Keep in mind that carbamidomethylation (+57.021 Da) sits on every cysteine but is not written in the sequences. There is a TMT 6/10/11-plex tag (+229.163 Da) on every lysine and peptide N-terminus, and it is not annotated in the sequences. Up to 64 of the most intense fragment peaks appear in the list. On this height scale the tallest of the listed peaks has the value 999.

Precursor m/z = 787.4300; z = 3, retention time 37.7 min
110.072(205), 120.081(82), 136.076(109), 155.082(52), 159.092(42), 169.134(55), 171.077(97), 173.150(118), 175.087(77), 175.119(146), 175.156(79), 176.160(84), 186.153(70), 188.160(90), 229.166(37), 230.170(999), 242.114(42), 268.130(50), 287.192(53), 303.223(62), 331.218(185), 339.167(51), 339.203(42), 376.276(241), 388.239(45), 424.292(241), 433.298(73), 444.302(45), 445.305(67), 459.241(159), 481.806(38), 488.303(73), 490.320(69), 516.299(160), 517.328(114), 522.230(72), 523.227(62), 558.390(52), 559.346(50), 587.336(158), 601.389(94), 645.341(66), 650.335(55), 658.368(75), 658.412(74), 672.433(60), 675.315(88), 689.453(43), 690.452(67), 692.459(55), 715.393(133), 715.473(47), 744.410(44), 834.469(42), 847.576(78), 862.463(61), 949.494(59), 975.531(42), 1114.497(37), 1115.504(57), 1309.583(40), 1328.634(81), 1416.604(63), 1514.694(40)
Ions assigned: immonium F = 120.081 | immonium Y = 136.076 | cleaved tag = 230.170 | a1 = 303.223 | b1 = 331.218 | y1 = 376.276 | b2 = 388.239 | y3^2 = 424.292 | a3 = 488.303 | y2 = 490.320 | b3 = 516.299 | b4 = 587.336 | b5 = 658.368 | b6 = 715.393 | a7 = 834.469 | y3 = 847.576 | b7 = 862.463 | b8 = 949.494 | b11 = 1328.634
Peptide: TGQAAGFSYTDANKNK
Chance of being right: 90%
Other contenders: none
Elemental formula: C95[13C]12H169N24[15N]3O32
Monoisotopic mass: 2359.2741 Da
Error: -2.5 ppm
Intensity explained: 49%
Cleavages seen: 12 of 15
Taxon: Mus musculus
Precursor neutral mass: 2359.268 Da
Residues the ladder does not order: Y9-D11, A12-N13

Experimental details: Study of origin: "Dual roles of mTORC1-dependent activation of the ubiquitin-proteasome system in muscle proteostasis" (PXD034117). The material is from Mus musculus. Sample conditions: material: skeletal muscle. The digesting enzyme was trypsin. Data acquired on Q Exactive HF.